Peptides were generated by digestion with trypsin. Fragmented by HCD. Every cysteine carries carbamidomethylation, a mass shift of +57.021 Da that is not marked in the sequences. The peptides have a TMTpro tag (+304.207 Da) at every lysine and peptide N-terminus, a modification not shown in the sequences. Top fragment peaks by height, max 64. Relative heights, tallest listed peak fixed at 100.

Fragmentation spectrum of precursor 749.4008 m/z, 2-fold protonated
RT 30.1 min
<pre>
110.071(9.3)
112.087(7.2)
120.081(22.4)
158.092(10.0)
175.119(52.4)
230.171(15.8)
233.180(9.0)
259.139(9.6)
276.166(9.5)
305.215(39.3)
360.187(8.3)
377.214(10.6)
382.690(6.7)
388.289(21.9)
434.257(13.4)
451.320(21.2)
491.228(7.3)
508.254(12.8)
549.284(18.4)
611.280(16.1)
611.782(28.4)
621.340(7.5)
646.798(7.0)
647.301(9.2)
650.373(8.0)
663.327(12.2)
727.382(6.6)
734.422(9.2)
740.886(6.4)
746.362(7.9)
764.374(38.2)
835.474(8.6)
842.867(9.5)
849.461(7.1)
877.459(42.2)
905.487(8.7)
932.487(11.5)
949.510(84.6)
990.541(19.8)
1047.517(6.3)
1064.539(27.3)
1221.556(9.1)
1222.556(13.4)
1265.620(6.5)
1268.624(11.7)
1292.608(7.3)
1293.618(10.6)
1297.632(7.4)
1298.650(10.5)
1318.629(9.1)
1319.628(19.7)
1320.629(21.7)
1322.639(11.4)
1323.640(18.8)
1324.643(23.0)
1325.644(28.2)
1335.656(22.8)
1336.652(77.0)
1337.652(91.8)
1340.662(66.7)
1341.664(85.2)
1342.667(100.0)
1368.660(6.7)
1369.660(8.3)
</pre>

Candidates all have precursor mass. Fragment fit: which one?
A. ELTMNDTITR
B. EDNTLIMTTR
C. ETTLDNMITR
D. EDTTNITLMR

Which one? B, EDNTLIMTTR.

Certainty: 99%
Fragment assignments:
175.12 → y1
276.17 → y2
377.21 → y3
508.25 → y4
621.34 → y5
734.42 → y6
835.47 → y7
949.51 → y8
1064.54 → y9
434.26 → b1
549.28 → b2
663.33 → b3
764.37 → b4
877.46 → b5
990.54 → b6
158.09 → y1-NH3
259.14 → y2-NH3
360.19 → y3-NH3
491.23 → y4-NH3
932.49 → y8-NH3
1047.52 → y9-NH3
746.36 → b4-H2O
849.46 → a5
740.89 → p-NH3²⁺
112.09 → immonium R-NH3
305.22 → intact tag